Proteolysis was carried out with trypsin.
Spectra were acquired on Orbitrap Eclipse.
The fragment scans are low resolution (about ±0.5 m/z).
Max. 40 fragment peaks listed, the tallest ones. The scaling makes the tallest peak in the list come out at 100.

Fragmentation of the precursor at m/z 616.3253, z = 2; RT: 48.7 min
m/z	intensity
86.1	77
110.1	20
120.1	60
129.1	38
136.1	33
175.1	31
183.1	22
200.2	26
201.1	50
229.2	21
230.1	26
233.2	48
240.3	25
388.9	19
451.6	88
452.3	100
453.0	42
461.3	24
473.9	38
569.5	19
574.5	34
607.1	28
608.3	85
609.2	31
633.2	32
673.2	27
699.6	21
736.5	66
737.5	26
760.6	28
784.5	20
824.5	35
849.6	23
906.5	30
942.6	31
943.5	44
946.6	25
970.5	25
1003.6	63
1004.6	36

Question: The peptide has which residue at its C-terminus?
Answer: Arginine [R].

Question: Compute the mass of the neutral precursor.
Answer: Take the m/z, subtract 1.00728, multiply what remains by 2, and you get 1230.636 Da.

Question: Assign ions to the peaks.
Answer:
* 608.3 = y5
* 86.1 = imm(L/I)
* 736.5 = y6
* 1003.6 = y9
* 120.1 = imm(F)
* 201.1 = a2
* 473.9 = y8++
* 1004.6 = y9 isotope
* 609.2 = y5 isotope
* 175.1 = y1
* 737.5 = y6 isotope
* 946.6 = y8
* 461.3 = y4
* 849.6 = y7
* 229.2 = b2

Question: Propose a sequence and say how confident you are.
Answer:
1) VEGPLQFTQGR (confident, 99%)

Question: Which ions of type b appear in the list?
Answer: b2.

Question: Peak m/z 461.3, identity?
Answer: m/z 461.3 is due to y4, that is, the last 4 residues (TQGR), charge 1+.

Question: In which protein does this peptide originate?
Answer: Iron only hydrogenase large subunit, c-terminal domain-containing protein (TGME49_242580, S8F3Q7), residues 666 to 676.